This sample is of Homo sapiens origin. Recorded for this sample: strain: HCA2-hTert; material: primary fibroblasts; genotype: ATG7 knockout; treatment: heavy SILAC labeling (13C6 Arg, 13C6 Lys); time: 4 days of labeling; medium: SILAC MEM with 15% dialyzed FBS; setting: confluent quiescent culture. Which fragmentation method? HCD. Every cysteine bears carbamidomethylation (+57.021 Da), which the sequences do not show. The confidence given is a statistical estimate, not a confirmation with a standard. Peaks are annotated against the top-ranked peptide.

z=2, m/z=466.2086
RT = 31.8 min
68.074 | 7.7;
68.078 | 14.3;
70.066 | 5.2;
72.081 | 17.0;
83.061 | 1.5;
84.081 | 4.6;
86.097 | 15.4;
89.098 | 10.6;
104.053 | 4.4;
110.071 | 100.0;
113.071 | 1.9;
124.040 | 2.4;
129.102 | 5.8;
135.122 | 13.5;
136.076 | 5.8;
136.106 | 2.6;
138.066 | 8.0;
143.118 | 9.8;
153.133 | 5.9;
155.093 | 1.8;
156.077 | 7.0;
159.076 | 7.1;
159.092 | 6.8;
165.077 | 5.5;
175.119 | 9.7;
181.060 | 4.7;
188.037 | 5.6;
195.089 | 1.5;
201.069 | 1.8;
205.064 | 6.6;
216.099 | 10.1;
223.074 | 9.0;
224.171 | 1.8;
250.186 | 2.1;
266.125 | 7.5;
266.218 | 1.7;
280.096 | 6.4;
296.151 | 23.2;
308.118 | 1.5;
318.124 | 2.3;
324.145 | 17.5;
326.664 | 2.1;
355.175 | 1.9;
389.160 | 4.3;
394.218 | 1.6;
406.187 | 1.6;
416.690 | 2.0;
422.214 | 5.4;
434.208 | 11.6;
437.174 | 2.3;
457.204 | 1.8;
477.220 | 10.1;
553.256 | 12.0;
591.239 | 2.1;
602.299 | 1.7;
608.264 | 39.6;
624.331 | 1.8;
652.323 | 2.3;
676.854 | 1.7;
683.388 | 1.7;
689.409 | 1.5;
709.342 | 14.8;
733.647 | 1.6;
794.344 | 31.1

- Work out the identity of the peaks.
    175.119 y1
  406.187 y3
  477.220 y4
  608.264 y5
  794.344 y6
  324.145 b2
  318.124 y2-NH3
  389.160 y3-NH3
  591.239 y5-NH3
  437.174 b3-H2O
  296.151 a2
  457.204 precursor-H2O(2+)
  104.053 Imm-M
  110.071 Imm-H
  159.092 Imm-W

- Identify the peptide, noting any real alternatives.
    HWMAACR	very strong

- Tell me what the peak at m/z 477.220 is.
  The peak at m/z 477.220 is assigned to y4, which represents the last 4 residues (AACR), charge 1+.

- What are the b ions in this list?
  b2.

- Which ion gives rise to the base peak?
  m/z: 110.071 | Ion: Imm-H | Description: the immonium ion of histidine

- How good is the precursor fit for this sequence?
  Theoretical m/z = 466.2049, thus error = +7.9 ppm.